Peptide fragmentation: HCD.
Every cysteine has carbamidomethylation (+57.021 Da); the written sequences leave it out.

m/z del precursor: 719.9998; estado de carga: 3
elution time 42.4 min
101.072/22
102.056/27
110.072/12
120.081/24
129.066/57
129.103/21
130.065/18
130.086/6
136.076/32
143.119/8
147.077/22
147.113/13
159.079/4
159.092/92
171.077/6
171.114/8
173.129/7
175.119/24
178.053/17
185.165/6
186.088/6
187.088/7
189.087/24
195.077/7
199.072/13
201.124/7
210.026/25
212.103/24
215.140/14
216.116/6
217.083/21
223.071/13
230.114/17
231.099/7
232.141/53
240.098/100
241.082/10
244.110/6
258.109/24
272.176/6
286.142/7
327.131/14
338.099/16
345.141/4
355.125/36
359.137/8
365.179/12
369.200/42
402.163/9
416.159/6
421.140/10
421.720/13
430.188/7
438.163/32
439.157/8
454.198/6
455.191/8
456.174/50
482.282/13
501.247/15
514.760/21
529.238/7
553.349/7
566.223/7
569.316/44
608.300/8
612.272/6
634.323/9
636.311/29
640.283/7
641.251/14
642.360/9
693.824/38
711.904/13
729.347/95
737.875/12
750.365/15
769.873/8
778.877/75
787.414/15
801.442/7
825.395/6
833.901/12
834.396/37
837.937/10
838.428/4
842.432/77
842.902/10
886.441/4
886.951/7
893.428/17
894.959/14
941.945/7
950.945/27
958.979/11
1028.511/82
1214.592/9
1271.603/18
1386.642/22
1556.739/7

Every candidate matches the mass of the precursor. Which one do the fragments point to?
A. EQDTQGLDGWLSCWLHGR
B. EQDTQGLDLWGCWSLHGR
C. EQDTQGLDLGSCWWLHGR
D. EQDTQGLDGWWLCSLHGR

Choice D (EQDTQGLDGWWLCSLHGR). b and y ions that find a matching peak: 18 for A, 16 for B, 15 for C and 23 for D.

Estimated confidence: 0.99
What each peak is: 240.098 is b2-H2O+, 729.347 is y6+, 159.092 is immonium W, 1028.511 is y8+, 842.432 is y7+, 778.877 is y13++, 232.141 is y2+, 456.174 is b4-H2O+, 569.316 is y5+, 369.200 is y3+, 693.824 is y11++, 834.396 is y14-NH3++, 355.125 is b3-H2O+, 636.311 is y10++, 102.056 is a1+, 950.945 is y16++, 189.087 is internal-DT-CO, 258.109 is b2+, 175.119 is y1+, 1386.642 is y11+, 101.072 is immonium Q, 217.083 is internal-DT, 514.760 is y8++, 1271.603 is y10+, 230.114 is a2+, 893.428 is y15++, 750.365 is y12++, 641.251 is b6-H2O+, 421.720 is y7++, 482.282 is y4+, 199.072 is internal-DT-H2O, 833.901 is y14-H2O++, 365.179 is y6++, 110.072 is immonium H, 842.902 is y14++, 241.082 is b2-NH3+, 402.163 is internal-DTQG, 1214.592 is y9+, 769.873 is y13-H2O++, 359.137 is internal-DGW, 171.114 is internal-GL, 143.119 is internal-GL-CO, 173.129 is internal-SL-CO, 430.188 is internal-GWW, 1556.739 is y13+, 941.945 is y16-H2O++, 286.142 is internal-GLD, 201.124 is internal-SL, 186.088 is internal-QG, 244.110 is internal-GW, 216.116 is internal-GW-CO, 345.141 is a3+